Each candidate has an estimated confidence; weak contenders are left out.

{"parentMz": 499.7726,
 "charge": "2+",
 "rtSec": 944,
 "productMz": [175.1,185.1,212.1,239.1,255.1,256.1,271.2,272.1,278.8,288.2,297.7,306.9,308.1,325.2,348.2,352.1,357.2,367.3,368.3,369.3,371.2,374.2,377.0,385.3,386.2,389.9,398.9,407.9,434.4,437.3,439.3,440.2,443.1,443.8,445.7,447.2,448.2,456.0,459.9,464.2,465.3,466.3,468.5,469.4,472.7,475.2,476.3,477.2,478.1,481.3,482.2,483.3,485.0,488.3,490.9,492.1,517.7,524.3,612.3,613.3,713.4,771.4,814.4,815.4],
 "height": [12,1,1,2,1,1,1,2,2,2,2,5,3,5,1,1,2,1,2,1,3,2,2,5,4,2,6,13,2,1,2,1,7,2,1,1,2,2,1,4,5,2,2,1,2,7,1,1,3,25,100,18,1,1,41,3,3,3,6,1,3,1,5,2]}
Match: IATTHTQAR
ID confidence: 99%
PTMs: none
Error: +0.2 ppm
Matched intensity: 27%
Cleavages seen: 5 of 8
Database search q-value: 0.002
Peptide ends: one end was not made by the enzyme
Order taken from the database: I1-A2, T6-A8
Labelled peaks: y1 = 175.1, y7 2+ = 407.9, y4 = 475.2, y4 isotope = 476.3, precursor-H2O 2+ = 490.9, b5 = 524.3, y5 = 612.3, y5 isotope = 613.3, y6 = 713.4, y7 = 814.4, y7 isotope = 815.4

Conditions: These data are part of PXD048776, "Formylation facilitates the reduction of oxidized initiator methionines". This one is from Escherichia coli. Sample details: method: C18 nanoLC, Orbitrap Fusion Lumos, positive mode, DDA CID. The digestion used trypsin. The method of fragmentation was CID. MS2 resolution: low (0.5 m/z tolerance).